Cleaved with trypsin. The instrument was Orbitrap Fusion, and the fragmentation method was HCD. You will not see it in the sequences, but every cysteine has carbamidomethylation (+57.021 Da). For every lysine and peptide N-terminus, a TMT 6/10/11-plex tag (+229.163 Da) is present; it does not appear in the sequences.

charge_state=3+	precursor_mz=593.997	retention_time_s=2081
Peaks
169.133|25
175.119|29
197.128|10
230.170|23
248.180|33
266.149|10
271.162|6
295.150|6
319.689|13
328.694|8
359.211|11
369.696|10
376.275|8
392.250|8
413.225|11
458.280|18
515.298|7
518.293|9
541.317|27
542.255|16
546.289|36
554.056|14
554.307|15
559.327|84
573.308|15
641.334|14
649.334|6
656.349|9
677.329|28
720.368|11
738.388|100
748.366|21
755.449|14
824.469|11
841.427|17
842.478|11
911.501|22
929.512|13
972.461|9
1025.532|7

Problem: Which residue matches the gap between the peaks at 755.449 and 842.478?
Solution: The distance between the peaks is 87.029, which fits the residue mass of serine (S), 87.032.

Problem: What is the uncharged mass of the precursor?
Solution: 1778.969 Da = 3 × (m/z − 1.00728).

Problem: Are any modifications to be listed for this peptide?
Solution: No, none.

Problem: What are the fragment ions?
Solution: [(175.119, "y1 +R"), (413.225, "y3 +TH"), (641.334, "y5 +VE"), (738.388, "y6 +P"), (369.696, "y6++"), (1025.532, "y9 +SSI"), (359.211, "b1 +E"), (458.280, "b2 +V"), (559.327, "b3 +T"), (755.449, "b5 +PV"), (842.478, "b6 +S"), (929.512, "b7 +S"), (295.150, "y2-NH3"), (541.317, "b3-H2O"), (824.469, "b6-H2O"), (911.501, "b7-H2O"), (169.133, "internal PV-CO"), (197.128, "internal PV"), (230.170, "whole tag")]

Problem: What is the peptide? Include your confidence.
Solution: EVTPVSSIPVETHR
Confidence: 99%

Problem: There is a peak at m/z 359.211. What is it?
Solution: Assignment for m/z 359.211: b1, i.e. the first residue (E), charge 1+.

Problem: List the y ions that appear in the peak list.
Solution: y1, y3, y5, y6 and y9.

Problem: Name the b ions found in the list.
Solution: b1, b2, b3, b5, b6 and b7.

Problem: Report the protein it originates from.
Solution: Endoplasmic reticulum transmembrane helix translocase (ATP13A1, Q9HD20), residues 556 to 569.